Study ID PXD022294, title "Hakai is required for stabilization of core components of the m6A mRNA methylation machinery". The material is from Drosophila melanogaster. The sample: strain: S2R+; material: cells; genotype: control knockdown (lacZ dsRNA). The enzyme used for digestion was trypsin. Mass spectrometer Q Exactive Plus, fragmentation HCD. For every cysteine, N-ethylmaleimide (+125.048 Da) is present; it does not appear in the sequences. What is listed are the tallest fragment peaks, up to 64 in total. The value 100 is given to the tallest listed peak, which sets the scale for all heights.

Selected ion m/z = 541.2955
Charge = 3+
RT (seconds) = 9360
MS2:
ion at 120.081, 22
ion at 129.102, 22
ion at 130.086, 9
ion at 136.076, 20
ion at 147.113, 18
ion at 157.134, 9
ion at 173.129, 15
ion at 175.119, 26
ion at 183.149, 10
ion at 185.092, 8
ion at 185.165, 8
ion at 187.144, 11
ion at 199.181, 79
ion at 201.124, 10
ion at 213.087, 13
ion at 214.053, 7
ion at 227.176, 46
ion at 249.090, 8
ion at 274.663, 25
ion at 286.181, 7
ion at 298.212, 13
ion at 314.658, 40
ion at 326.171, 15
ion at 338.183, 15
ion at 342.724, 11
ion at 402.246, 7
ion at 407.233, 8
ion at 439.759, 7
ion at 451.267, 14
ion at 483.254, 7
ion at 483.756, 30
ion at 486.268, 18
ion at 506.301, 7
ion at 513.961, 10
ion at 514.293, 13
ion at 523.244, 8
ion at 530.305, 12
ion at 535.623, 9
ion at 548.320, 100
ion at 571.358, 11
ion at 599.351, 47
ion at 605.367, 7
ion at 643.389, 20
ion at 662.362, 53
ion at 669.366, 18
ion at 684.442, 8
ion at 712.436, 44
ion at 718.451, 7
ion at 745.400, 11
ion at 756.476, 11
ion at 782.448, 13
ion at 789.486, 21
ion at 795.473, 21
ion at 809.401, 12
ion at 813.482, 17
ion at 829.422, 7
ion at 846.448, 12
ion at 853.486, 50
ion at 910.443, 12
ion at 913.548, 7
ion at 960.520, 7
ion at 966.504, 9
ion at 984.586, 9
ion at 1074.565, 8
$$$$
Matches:
- TLRDIITM(ox)NPLYR, 99%
Cleavages seen: 9 of 12
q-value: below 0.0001
Precursor neutral mass: 1620.865 Da
Residues whose order the peaks leave open: T1-D4
Assignments: [(548.320, "y4"), (662.362, "y5"), (599.351, "b5"), (712.436, "b6"), (175.119, "y1"), (274.663, "y4++"), (795.473, "b7-H2O"), (136.076, "Imm-Y"), (486.268, "b4"), (813.482, "b7"), (338.183, "y2"), (451.267, "y3"), (846.448, "y7-CH4SO"), (910.443, "y7"), (809.401, "y6"), (571.358, "a5"), (187.144, "a2"), (745.400, "y6-CH4SO"), (535.623, "prec-NH3+++"), (1074.565, "b9"), (684.442, "a6"), (960.520, "b8")]